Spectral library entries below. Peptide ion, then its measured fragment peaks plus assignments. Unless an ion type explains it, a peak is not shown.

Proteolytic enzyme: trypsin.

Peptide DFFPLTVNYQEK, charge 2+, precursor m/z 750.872
102.055 4 imm(E)
120.081 92 imm(F)
129.102 16 y1-H2O
130.086 4 y1-NH3
136.076 18 imm(Y)
147.113 10 y1
183.113 5 TV-H2O internal
183.149 44 PL-CO internal
187.144 4 LT-CO internal
197.128 5 LT-H2O internal
201.123 13 TV internal
211.144 27 PL internal
215.139 10 LT internal
217.133 3 FP-CO internal
235.107 92 a2
245.127 4 FP internal
258.144 5 y2-H2O
263.102 57 b2
276.155 3 y2
278.112 3 NY internal
294.181 11 PLT-H2O internal
312.190 15 PLT internal
386.202 4 y3-H2O
387.187 3 y3-NH3
404.214 10 y3
406.170 3 NYQ internal
410.171 5 b3
525.304 3 PLTVN internal
537.283 22 y9-H2O²⁺
546.288 40 y9²⁺
567.275 24 y4
619.825 8 y10²⁺
664.291 4 y5-NH3
681.321 34 y5
688.364 4 PLTVNY internal
780.387 25 y6
881.433 78 y7
994.515 28 y8
1074.548 5 y9-NH3
1091.572 100 y9
1238.626 5 y10
Reliability: near certain

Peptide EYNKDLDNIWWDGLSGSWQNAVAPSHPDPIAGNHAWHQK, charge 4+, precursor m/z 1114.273
110.071 7 imm(H)
136.075 11 imm(Y)
159.091 100 imm(W)
258.144 8 y2-NH3
359.134 10 WDG internal
412.229 16 y3
534.229 10 PSHPD internal
598.305 11 y4
629.823 14 y11²⁺
650.276 9 b5
735.867 11 y13²⁺
736.365 11 y13²⁺ isotope
745.346 9 b6-H2O
763.357 10 b6
860.381 8 b7-H2O
878.383 8 b7
896.435 44 y16²⁺
931.952 42 y17²⁺
981.488 32 y18²⁺
992.426 14 b8
1017.009 17 y19²⁺
1048.501 10 y9
1065.517 8 y20-NH3²⁺
1074.027 34 y20²⁺
1077.513 8 a9
1087.501 16 b9-H2O
1088.495 19 b9-NH3
1105.512 42 b9
1129.544 23 y21-NH3²⁺
1138.051 13 y21²⁺
1231.093 15 y22²⁺
1231.596 26 y22²⁺ isotope
1258.642 55 y11
1273.572 8 b10-H2O
1291.592 26 b10
1303.121 23 y24²⁺
1338.127 13 y25-NH3²⁺
1346.636 31 y25²⁺
1347.139 60 y25²⁺ isotope
1431.690 13 y27²⁺
1470.716 24 y13
1489.202 17 y28²⁺
1582.245 10 y29²⁺
1791.856 13 y16
Reliability: near certain